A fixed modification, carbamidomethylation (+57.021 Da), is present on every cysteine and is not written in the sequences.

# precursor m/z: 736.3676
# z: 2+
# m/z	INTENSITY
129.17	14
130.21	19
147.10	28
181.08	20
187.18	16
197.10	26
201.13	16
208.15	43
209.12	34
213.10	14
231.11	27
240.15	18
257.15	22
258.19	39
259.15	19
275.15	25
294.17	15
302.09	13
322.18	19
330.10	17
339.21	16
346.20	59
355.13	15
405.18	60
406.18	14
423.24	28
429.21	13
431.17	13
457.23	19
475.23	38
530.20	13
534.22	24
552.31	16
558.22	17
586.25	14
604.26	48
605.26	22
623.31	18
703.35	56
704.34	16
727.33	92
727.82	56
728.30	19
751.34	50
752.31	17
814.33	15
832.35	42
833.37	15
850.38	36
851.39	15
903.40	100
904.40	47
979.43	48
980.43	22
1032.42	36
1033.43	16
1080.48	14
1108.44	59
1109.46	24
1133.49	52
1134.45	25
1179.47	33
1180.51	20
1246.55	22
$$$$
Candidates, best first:
1. QPITEAEVEEAQK, 0.99
Molecular formula: C62H102N16O25; Calculated mass: 1470.7202 Da; Mass error: +0.3 ppm; Backbone bonds with an ion: 11 of 12; Taxon: Trichodesmium erythraeum; Precursor neutral mass: 1470.721 Da
Annotation: y1 at 147.10, b2-H2O at 208.15, y2-H2O at 257.15, y2 at 275.15, b3-NH3 at 322.18, b3 at 339.21, y3 at 346.20, b4-NH3 at 423.24, y4-H2O at 457.23, y4 at 475.23, b5-NH3 at 552.31, y5-H2O at 586.25, y5 at 604.26, y5 M+1 at 605.26, b6-NH3 at 623.31, y6 at 703.35, y6 M+1 at 704.34, parent-H2O(2+) at 727.33, b7-H2O at 751.34, y7-H2O at 814.33, y7 at 832.35, y7 M+1 at 833.37, b8-H2O at 850.38, y8 at 903.40, y8 M+1 at 904.40, b9-H2O at 979.43, y9 at 1032.42, y9 M+1 at 1033.43, y10 at 1133.49, y10 M+1 at 1134.45, y11 at 1246.55

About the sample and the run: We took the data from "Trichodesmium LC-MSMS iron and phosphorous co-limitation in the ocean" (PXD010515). Source species: Trichodesmium erythraeum IMS101. Recorded for this sample: strain: IMS101. The protease used was trypsin. MS/MS acquired on Orbitrap Fusion. Fragment masses are of low resolution, good to about 0.5 m/z.